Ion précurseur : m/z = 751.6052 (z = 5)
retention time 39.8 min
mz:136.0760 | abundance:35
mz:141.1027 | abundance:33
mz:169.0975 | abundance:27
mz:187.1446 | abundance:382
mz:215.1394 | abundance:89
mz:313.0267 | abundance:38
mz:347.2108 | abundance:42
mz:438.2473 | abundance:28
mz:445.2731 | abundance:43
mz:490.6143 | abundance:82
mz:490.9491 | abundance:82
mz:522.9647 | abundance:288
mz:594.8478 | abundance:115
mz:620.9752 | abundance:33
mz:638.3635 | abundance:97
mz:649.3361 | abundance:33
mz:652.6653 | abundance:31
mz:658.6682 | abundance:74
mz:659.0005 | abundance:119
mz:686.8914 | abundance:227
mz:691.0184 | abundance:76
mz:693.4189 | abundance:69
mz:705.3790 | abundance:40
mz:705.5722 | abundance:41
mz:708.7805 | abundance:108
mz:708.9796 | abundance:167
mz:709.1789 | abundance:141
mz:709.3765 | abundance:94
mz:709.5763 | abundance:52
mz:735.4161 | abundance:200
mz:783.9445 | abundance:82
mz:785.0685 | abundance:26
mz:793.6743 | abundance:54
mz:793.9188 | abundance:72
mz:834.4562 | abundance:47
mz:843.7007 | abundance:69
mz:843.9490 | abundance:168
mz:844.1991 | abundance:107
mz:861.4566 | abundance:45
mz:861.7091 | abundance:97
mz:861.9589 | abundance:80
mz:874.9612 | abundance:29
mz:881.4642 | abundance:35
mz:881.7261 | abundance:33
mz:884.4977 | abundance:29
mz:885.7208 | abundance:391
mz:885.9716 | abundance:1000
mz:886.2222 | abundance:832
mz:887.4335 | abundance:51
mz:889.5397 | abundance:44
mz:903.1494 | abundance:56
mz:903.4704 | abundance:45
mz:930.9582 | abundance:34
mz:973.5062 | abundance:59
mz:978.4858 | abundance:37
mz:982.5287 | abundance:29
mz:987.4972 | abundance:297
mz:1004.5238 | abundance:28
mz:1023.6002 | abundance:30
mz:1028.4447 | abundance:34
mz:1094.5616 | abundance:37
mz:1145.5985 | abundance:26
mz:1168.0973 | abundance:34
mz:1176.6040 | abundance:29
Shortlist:
- TIPASLPRPDSPYSRPHDSLPPPSPTTPVPAPRPR [0.90]
Mods: none
Molecular formula: C168H265N49O49
Precursor mass error: +3.9 ppm
Source protein: Docking protein 2 (DOK2, O60496)
Annotated peaks: y6 = 693.42, y6^2 = 347.21, y8 = 889.54, y8^2 = 445.27, y11^2 = 594.85, y12^2 = 638.36, y13^2 = 686.89, y14^2 = 735.42, y14^3 = 490.61, y15^2 = 783.94, y15^3 = 522.96, y27^3 = 973.51, y33^5 = 708.78, b2 = 215.14, b20^2 = 1094.56, a2 = 187.14, imm Y = 136.08, y14^3 isotope = 490.95, y33^5 isotope = 708.98, y33^5 2nd isotope = 709.18, y33^5 3rd isotope = 709.38

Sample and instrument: The specimen is from Homo sapiens. Peptide fragmentation: HCD.